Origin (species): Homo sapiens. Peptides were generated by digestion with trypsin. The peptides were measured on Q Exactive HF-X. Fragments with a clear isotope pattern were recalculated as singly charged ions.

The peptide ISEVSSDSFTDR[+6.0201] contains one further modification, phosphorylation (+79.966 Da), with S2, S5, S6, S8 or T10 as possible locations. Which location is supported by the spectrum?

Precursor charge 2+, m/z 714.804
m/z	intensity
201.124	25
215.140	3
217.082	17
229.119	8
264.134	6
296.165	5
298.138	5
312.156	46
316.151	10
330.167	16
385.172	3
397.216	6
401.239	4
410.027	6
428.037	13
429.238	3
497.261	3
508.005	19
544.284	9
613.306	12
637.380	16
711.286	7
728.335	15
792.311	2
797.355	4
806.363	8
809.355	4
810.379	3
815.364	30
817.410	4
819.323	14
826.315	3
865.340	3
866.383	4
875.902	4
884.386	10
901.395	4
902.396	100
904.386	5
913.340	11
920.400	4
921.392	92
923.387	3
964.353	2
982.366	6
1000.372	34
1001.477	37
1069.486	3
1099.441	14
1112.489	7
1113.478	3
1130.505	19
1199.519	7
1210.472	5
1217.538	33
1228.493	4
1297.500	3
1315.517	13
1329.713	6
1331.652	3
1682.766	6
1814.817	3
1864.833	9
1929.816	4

The modification resides on S8; written in full, ISEVSSDS[+79.9663]FTDR[+6.0201]. For y5+ at 711.286 and y6+ at 826.315, S8 gives a match and placement on S6 gives none. Ion evidence (y3+ at 397.216 and y4+ at 544.284) fits S8, not T10. Putting the modification on S8 matches y5+ at 711.286, y6+ at 826.315 and y7+ at 913.340; putting it on S5 does not.

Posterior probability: 99%
Annotation: {"296.165": "y2+ +DR[+6.0201]", "397.216": "y3+ +T", "544.284": "y4+ +F", "711.286": "y5+ +S[+79.9663]", "826.315": "y6+ +D", "913.340": "y7+ +S", "1000.372": "y8+ +S", "1099.441": "y9+ +V", "1228.493": "y10+ +E", "1315.517": "y11+ +S", "201.124": "b2+ +IS", "330.167": "b3+ +E", "429.238": "b4+ +V", "613.306": "y5-H3PO4+", "728.335": "y6-H3PO4+", "815.364": "y7-H3PO4+", "902.396": "y8-H3PO4+", "982.366": "y8-H2O+", "1001.477": "y9-H3PO4+", "1130.505": "y10-H3PO4+", "1210.472": "y10-H2O+", "1217.538": "y11-H3PO4+", "1297.500": "y11-H2O+", "312.156": "b3-H2O+", "401.239": "a4+", "217.082": "internal SE", "229.119": "internal EV", "298.138": "internal SEV-H2O", "316.151": "internal SEV"}